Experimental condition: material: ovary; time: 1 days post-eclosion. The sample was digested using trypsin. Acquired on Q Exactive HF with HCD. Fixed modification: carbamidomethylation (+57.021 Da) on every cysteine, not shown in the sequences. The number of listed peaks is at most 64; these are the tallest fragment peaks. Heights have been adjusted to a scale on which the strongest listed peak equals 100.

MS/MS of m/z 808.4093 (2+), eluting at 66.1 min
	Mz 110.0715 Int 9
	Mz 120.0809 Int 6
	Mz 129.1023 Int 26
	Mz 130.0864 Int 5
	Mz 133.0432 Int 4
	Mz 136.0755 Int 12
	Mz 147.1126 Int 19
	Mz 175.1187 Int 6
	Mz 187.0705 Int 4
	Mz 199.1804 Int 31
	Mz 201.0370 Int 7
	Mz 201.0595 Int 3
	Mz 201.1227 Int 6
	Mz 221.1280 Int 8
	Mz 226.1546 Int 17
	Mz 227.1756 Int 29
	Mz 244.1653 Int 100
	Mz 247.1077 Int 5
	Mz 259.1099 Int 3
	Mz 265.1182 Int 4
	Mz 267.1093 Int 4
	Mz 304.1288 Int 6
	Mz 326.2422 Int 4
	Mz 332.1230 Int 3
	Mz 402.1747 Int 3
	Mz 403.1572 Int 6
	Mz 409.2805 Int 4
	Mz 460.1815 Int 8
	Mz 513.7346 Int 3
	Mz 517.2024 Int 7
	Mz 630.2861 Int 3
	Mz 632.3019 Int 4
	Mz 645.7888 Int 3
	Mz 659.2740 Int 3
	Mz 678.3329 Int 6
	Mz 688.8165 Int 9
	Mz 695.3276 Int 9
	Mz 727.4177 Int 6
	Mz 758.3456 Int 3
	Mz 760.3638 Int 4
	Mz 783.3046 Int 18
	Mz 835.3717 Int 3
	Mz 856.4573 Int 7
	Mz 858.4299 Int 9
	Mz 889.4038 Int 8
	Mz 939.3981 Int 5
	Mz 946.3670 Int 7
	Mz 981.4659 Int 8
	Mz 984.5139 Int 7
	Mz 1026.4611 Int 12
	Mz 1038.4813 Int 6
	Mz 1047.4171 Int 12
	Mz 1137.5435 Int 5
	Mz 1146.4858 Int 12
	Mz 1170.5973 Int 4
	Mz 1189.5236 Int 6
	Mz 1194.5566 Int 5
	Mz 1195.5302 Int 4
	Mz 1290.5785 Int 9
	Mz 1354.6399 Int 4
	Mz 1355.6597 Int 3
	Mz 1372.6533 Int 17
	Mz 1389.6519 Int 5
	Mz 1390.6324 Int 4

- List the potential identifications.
  * LIVTYHEQWSDPK (prob. 0.99)

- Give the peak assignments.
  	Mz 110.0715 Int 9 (imm H)
	Mz 120.0809 Int 6 (n/a)
	Mz 129.1023 Int 26 (y1-H2O)
	Mz 130.0864 Int 5 (y1-NH3)
	Mz 133.0432 Int 4 (n/a)
	Mz 136.0755 Int 12 (imm Y)
	Mz 147.1126 Int 19 (y1)
	Mz 175.1187 Int 6 (n/a)
	Mz 187.0705 Int 4 (n/a)
	Mz 199.1804 Int 31 (a2)
	Mz 201.0370 Int 7 (n/a)
	Mz 201.0595 Int 3 (n/a)
	Mz 201.1227 Int 6 (internal VT)
	Mz 221.1280 Int 8 (n/a)
	Mz 226.1546 Int 17 (y2-H2O)
	Mz 227.1756 Int 29 (b2)
	Mz 244.1653 Int 100 (y2)
	Mz 247.1077 Int 5 (internal TY-H2O)
	Mz 259.1099 Int 3 (n/a)
	Mz 265.1182 Int 4 (internal TY)
	Mz 267.1093 Int 4 (internal HE)
	Mz 304.1288 Int 6 (n/a)
	Mz 326.2422 Int 4 (b3)
	Mz 332.1230 Int 3 (n/a)
	Mz 402.1747 Int 3 (internal TYH)
	Mz 403.1572 Int 6 (n/a)
	Mz 409.2805 Int 4 (b4-H2O)
	Mz 460.1815 Int 8 (n/a)
	Mz 513.7346 Int 3 (y8 2+)
	Mz 517.2024 Int 7 (internal QWSD)
	Mz 630.2861 Int 3 (n/a)
	Mz 632.3019 Int 4 (y5)
	Mz 645.7888 Int 3 (y10 2+)
	Mz 659.2740 Int 3 (n/a)
	Mz 678.3329 Int 6 (n/a)
	Mz 688.8165 Int 9 (n/a)
	Mz 695.3276 Int 9 (y11 2+)
	Mz 727.4177 Int 6 (b6)
	Mz 758.3456 Int 3 (n/a)
	Mz 760.3638 Int 4 (y6)
	Mz 783.3046 Int 18 (n/a)
	Mz 835.3717 Int 3 (n/a)
	Mz 856.4573 Int 7 (b7)
	Mz 858.4299 Int 9 (n/a)
	Mz 889.4038 Int 8 (y7)
	Mz 939.3981 Int 5 (n/a)
	Mz 946.3670 Int 7 (n/a)
	Mz 981.4659 Int 8 (n/a)
	Mz 984.5139 Int 7 (b8)
	Mz 1026.4611 Int 12 (y8)
	Mz 1038.4813 Int 6 (n/a)
	Mz 1047.4171 Int 12 (n/a)
	Mz 1137.5435 Int 5 (n/a)
	Mz 1146.4858 Int 12 (n/a)
	Mz 1170.5973 Int 4 (b9)
	Mz 1189.5236 Int 6 (y9)
	Mz 1194.5566 Int 5 (n/a)
	Mz 1195.5302 Int 4 (n/a)
	Mz 1290.5785 Int 9 (y10)
	Mz 1354.6399 Int 4 (b11-H2O)
	Mz 1355.6597 Int 3 (n/a)
	Mz 1372.6533 Int 17 (b11)
	Mz 1389.6519 Int 5 (y11)
	Mz 1390.6324 Int 4 (n/a)

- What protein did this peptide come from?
  Apolipophorin (GEV33_014302, A0A8J6LD42), residues 2234 to 2246.

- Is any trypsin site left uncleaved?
  Missed cleavages: none.

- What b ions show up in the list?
  b2, b3, b6, b7, b8, b9 and b11.

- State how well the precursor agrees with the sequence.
  Computed m/z 808.4094, giving -0.1 ppm error.